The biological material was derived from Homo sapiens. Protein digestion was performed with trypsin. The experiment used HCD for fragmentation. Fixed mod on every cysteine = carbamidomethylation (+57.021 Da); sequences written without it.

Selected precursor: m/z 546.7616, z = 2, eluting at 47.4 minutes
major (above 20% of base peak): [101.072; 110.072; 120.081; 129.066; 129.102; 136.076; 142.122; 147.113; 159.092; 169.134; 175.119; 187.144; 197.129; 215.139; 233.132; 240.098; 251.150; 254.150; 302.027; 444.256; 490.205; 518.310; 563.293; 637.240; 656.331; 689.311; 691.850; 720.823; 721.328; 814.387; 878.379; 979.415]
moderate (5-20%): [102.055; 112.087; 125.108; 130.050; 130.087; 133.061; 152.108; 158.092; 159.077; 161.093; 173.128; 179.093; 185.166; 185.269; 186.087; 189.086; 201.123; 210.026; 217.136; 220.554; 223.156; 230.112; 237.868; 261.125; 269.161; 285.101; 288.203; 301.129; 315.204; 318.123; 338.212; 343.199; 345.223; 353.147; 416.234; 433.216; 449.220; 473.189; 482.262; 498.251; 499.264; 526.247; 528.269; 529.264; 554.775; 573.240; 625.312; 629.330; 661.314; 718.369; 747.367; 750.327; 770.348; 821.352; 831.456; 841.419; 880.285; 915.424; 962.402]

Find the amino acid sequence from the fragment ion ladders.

Precursor m/z = 546.7616, charge = 2+, neutral mass = 1091.509 Da.

Beginning at water plus a proton (19.018), read the y ions from the C-terminus:
y1 133.061: +114.043 = N
y3 353.147: +220.086 = possibly G + Y (order not shown)
y4 490.205: +137.058 = H
y5 637.240: +147.035 = M(+15.99)
y6 750.327: +113.087 = L/I
y7 821.352: +71.025 = A
y8 878.379: +57.027 = G
Intact peptide (MH+) less the final y ion: 214.14 = possibly L/I + T (order not shown)

In the b series, reading runs from the N-terminus and begins at a proton (1.007):
b2 215.139: +214.132 = possibly L/I + T (order not shown)
b(n) 343.199: +128.060 = possibly Q, or A + G (order not shown)

The steps fix {214.132}GALM(ox)H{220.086}N, where a mass stands for residues that they leave open. I and L are not distinguished.

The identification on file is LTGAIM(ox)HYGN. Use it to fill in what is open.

- LT: calculated 214.132, observed 214.132
- YG: calculated 220.085, observed 220.086
The peptide's calculated mass is 1091.507 Da.

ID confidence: 99%
Matched peaks: 110.07 -> H immonium; 133.06 -> y1; 136.08 -> Y immonium; 187.14 -> a2; 197.13 -> b2-H2O; 215.14 -> b2; 230.11 -> internal TGA; 254.15 -> b3-H2O; 315.20 -> a4; 343.20 -> b4; 353.15 -> y3; 490.21 -> y4; 573.24 -> y5-CH4SO; 637.24 -> y5; 750.33 -> y6; 814.39 -> y8-CH4SO; 821.35 -> y7; 878.38 -> y8; 962.40 -> y9-NH3